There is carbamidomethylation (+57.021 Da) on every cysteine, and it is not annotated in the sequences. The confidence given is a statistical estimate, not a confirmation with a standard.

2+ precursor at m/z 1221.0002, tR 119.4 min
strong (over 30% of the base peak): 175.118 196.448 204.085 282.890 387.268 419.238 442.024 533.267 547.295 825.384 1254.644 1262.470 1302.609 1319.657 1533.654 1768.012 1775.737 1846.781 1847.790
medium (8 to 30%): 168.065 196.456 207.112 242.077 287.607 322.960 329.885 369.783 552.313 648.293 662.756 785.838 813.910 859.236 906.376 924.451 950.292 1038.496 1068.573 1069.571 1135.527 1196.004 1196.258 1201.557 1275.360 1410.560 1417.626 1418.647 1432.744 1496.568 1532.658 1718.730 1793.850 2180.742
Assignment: GMDSGFAGGEDDTYNVYDQPFR
Assignment confidence: firm
Modified residues: none; Monoisotopic mass: 2439.9914 Da; Precursor error: -2.3 ppm; Matched intensity: 41%; Source protein: SNW domain-containing protein 1 (SNW1, A0A671VJZ4); Protein positions: 419-440; Species: Sparus aurata; Order taken from the database: G1-F6, G9-E10, Y17-D18, P20-F21
Peak annotations: [(175.118, "y1+"), (419.238, "y3+"), (547.295, "y4+"), (825.384, "y6+"), (924.451, "y7+"), (1038.496, "y8+"), (1201.557, "y9+"), (1302.609, "y10+"), (1417.626, "y11+"), (1532.658, "y12+"), (1533.654, "y12+ isotope"), (1718.730, "y14+"), (1775.737, "y15+"), (1846.781, "y16+"), (1847.790, "y16+ isotope")]

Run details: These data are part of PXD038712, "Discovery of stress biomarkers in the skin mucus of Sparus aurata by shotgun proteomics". The analysed material came from Sparus aurata. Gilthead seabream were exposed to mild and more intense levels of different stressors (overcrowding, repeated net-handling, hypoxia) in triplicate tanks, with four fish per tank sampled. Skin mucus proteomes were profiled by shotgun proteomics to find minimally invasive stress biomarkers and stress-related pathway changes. Sample conditions: material: skin mucus; treatment: hypoxia. Protease for the digest: trypsin. The instrument in this experiment was Q Exactive.